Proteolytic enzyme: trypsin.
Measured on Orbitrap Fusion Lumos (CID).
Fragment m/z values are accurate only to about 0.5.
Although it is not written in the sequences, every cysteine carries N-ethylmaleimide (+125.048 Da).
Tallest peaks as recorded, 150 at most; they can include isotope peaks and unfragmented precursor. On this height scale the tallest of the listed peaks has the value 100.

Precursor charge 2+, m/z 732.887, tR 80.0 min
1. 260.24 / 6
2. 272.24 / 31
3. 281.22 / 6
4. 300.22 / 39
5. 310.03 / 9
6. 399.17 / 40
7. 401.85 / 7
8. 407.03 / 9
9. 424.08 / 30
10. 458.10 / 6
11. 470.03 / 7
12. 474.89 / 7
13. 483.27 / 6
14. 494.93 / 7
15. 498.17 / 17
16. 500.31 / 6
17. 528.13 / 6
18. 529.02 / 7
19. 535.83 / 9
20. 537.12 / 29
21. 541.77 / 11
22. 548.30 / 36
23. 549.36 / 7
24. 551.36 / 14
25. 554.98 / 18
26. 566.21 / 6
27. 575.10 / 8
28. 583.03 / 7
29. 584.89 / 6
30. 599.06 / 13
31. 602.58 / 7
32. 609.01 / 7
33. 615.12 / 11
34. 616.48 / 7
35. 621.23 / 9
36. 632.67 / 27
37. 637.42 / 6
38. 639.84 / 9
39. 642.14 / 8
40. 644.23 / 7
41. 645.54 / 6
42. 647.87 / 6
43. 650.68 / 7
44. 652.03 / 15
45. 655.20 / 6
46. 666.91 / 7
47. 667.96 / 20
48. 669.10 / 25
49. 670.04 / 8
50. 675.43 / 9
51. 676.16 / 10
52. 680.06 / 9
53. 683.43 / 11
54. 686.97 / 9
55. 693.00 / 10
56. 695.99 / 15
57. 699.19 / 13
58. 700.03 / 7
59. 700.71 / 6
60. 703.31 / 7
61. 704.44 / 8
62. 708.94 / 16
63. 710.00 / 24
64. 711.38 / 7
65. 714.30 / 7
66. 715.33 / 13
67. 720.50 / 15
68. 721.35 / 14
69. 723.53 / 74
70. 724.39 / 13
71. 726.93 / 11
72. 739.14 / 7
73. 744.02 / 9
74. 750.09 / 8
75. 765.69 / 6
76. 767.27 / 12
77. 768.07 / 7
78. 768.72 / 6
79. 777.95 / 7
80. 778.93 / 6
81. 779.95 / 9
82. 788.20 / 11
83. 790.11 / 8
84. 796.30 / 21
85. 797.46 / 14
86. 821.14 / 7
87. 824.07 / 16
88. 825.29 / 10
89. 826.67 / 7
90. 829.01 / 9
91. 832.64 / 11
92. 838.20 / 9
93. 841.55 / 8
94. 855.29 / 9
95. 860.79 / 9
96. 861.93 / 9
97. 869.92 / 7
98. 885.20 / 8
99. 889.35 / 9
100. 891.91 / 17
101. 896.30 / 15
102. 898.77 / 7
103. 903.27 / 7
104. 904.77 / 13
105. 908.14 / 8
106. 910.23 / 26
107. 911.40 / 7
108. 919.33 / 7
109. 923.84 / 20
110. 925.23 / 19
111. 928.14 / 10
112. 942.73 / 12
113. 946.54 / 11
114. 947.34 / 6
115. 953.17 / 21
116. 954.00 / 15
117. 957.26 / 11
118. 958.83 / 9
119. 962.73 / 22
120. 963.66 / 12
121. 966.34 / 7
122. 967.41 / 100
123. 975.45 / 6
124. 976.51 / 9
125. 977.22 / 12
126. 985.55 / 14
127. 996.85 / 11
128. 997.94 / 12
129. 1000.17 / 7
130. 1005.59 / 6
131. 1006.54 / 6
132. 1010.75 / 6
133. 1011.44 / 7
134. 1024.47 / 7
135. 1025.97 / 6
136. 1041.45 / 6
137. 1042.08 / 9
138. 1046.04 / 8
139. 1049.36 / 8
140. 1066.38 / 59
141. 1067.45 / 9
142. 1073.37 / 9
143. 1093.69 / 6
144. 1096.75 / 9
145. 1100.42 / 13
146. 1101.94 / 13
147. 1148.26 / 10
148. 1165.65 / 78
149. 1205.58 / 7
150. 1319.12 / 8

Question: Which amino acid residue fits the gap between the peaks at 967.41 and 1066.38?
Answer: Here the gap is 98.97, a match for valine (V) with its residue mass of 99.07.

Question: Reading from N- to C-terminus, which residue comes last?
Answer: K = lysine.

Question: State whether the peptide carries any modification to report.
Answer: Nope.

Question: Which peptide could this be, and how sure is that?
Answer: {"IWVVGNGAMLNYK": 0.99}

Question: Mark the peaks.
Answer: a2 at 272.24; b2 at 300.22; y2 at 310.03; b3 at 399.17; y3-NH3 at 407.03; y3 at 424.08; b4 at 498.17; y4 or b5-H2O at 537.12; b6 at 669.10; b6 13C at 670.04; prec-H2O(2+) at 723.53; y6 at 739.14; y7 at 796.30; y8 at 910.23; y9 at 967.41; b10-NH3 at 1024.47; b10 at 1041.45; y10 at 1066.38; y10 13C at 1067.45; y11 at 1165.65